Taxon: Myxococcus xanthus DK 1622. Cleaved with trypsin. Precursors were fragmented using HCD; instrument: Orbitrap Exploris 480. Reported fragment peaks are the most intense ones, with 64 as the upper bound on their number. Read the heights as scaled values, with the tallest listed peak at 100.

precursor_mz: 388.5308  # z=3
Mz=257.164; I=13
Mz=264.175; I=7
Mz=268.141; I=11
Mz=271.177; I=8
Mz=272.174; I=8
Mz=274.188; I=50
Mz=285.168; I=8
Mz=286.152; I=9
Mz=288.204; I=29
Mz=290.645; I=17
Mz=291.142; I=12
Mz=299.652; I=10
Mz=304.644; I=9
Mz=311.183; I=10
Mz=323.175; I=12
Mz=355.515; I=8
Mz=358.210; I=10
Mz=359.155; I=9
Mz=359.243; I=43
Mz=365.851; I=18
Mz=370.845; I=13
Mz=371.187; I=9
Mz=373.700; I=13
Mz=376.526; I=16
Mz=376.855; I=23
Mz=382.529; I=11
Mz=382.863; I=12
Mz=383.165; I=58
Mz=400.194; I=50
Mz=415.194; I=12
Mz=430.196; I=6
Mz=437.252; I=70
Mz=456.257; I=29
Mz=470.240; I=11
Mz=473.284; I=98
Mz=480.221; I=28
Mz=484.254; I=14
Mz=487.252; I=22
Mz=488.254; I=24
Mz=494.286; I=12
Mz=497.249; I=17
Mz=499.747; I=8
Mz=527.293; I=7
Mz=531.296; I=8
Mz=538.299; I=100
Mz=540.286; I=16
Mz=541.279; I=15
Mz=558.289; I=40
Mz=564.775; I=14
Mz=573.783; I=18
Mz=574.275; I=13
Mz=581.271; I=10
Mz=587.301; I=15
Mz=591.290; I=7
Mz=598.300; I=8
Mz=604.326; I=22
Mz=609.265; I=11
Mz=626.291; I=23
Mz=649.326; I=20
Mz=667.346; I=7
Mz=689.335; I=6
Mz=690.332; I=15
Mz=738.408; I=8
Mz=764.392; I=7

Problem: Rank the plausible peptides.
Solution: QRDPETYVR
ID confidence: confident, 99%

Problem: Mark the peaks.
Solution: y2-NH3 at 257.164, b2-NH3 at 268.141, y2 at 274.188, b2 at 285.168, b5-H2O(2+) at 304.644, y6-H2O(2+) at 373.700, precursor-H2O(3+) at 382.529, precursor-H2O(3+) M+1 at 382.863, b3-NH3 at 383.165, b3 at 400.194, y3 at 437.252, b4-NH3 at 480.221, b4 at 497.249, y4 at 538.299, b5-NH3 at 609.265, b5 at 626.291, y5-H2O at 649.326, y5 at 667.346, y6 at 764.392
Looks chimeric with: KTQEAMNAIR [z=3] - y2 at 288.204, b3 at 358.210, y3 at 359.243, y4 at 473.284, b4 at 487.252, b5 at 558.289, y5 at 604.326, b6 at 689.335